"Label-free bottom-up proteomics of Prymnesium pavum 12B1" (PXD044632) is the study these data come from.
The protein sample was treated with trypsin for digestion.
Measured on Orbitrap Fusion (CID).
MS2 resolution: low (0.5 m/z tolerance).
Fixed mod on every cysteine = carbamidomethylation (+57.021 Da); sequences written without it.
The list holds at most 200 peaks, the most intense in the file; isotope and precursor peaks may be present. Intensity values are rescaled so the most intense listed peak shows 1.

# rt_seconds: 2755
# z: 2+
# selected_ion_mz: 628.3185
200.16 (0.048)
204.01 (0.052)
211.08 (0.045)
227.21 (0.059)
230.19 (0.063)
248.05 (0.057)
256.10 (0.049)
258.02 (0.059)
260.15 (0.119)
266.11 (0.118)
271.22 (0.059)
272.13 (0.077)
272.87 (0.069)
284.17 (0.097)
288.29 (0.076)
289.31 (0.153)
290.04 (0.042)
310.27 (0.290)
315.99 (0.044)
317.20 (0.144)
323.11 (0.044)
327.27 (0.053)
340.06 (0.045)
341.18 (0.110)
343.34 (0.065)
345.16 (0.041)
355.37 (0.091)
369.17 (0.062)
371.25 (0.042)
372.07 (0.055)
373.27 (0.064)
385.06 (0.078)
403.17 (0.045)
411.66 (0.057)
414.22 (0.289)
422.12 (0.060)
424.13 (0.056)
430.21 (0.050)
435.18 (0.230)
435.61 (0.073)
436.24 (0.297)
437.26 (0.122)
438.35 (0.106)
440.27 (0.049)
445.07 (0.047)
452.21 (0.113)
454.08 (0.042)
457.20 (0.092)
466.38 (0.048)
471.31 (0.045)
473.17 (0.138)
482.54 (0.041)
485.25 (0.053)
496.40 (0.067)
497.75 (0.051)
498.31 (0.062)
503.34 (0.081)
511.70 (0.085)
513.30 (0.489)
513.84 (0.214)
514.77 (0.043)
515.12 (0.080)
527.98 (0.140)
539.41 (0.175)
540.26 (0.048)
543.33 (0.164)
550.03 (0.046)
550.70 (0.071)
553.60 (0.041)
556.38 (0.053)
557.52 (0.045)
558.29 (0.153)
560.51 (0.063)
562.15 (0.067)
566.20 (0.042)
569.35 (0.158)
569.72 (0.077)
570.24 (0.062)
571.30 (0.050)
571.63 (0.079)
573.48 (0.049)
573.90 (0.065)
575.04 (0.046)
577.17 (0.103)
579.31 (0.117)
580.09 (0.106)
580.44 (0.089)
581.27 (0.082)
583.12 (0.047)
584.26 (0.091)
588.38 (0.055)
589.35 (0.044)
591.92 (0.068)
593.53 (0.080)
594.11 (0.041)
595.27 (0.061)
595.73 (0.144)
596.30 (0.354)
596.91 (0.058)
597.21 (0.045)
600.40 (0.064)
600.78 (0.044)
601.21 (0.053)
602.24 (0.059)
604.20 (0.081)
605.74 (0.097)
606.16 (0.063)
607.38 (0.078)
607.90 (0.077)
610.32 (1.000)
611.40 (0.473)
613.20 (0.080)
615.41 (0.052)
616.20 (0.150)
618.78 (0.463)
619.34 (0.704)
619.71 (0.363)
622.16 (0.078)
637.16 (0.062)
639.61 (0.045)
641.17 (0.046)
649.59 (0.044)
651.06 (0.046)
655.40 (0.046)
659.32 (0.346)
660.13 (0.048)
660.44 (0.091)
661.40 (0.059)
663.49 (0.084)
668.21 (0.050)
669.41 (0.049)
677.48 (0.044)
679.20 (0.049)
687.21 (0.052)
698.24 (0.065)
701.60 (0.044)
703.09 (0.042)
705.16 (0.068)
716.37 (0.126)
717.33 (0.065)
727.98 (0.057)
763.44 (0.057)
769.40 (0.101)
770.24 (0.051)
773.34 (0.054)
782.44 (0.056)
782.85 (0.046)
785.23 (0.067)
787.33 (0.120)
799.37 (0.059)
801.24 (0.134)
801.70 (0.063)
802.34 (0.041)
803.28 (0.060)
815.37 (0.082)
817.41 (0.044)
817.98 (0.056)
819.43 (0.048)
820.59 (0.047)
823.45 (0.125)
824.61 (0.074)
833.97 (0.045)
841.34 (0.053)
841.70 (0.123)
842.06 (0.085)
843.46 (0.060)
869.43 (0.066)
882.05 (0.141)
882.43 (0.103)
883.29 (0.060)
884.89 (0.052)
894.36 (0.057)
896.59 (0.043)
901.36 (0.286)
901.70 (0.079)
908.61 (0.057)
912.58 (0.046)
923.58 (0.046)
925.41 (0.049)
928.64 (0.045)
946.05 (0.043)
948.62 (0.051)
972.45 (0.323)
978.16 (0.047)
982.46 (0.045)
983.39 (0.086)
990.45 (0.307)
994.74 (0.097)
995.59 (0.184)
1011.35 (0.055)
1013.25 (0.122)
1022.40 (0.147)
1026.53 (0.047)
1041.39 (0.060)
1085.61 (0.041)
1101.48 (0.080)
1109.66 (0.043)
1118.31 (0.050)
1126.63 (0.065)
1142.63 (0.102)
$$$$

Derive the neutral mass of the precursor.
Subtract 1.00728 from the m/z and multiply the result by 2: 1254.622 Da.

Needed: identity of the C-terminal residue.
Lysine, symbol K.

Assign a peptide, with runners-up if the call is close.
1. IGIANQTTM(ox)YK | secure

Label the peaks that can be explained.
m/z 619.34: prec-H2O²⁺
m/z 659.32: y5
m/z 972.45: y8
m/z 310.27: y2
m/z 901.36: y7
m/z 543.33: y9²⁺
m/z 569.35: a6
m/z 558.29: y4
m/z 787.33: y6
m/z 266.11: b3-H2O
m/z 579.31: b6-H2O
m/z 1142.63: y10
m/z 769.40: y6-H2O
m/z 284.17: b3
m/z 457.20: y3
m/z 355.37: b4
m/z 799.37: b8
m/z 782.44: b8-NH3
m/z 327.27: a4
m/z 770.24: y6-H2O 13C
m/z 660.13: y5 13C

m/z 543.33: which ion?
Identity of m/z 543.33: y9²⁺ - the last 9 residues (IANQTTMYK), charge 2+.